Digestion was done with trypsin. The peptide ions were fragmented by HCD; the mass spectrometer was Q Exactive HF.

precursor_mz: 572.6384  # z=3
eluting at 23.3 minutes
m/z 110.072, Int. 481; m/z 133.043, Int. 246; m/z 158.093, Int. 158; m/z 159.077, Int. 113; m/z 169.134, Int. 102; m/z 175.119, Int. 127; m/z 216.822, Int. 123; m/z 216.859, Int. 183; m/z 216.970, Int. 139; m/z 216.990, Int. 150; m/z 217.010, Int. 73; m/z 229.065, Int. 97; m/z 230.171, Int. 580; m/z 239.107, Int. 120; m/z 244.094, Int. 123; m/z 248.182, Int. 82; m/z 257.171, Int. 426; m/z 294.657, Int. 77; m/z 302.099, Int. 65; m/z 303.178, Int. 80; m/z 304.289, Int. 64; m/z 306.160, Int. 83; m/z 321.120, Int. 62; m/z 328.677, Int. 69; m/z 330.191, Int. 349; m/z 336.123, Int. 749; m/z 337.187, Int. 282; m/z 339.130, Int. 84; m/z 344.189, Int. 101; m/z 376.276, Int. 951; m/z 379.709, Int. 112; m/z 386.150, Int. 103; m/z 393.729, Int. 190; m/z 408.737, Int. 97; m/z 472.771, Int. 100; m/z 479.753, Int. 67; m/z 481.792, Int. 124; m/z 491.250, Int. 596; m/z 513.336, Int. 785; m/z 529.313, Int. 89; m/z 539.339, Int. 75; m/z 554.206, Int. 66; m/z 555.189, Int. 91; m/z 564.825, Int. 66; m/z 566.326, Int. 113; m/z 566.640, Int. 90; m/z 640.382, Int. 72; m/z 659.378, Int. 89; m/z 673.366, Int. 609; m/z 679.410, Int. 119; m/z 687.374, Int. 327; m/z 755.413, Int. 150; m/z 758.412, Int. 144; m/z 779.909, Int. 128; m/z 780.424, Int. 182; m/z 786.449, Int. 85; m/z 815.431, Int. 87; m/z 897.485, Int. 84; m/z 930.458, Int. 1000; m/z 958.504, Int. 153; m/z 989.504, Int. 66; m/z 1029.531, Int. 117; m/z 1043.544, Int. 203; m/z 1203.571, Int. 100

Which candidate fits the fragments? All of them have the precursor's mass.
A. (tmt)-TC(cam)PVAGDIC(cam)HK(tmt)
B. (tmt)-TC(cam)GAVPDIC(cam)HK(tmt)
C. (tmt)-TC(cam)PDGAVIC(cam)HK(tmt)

A fits best. Per candidate, the matched b and y ions number 17 for A, 12 for B and 11 for C.

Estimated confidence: secure, 99%
Assigned peaks:
  376.276 y1
  513.336 y2
  257.171 y2 2+
  673.366 y3
  337.187 y3 2+
  786.449 y4
  393.729 y4 2+
  958.504 y6
  479.753 y6 2+
  1029.531 y7
  491.250 b2
  687.374 b4
  758.412 b5
  815.431 b6
  930.458 b7
  1043.544 b8
  1203.571 b9
  328.677 y3-NH3 2+
  659.378 a4
  566.640 prec-H2O 3+
  244.094 internal-AGD
  110.072 imm. H
  133.043 imm. C(cam)
  230.171 intact tag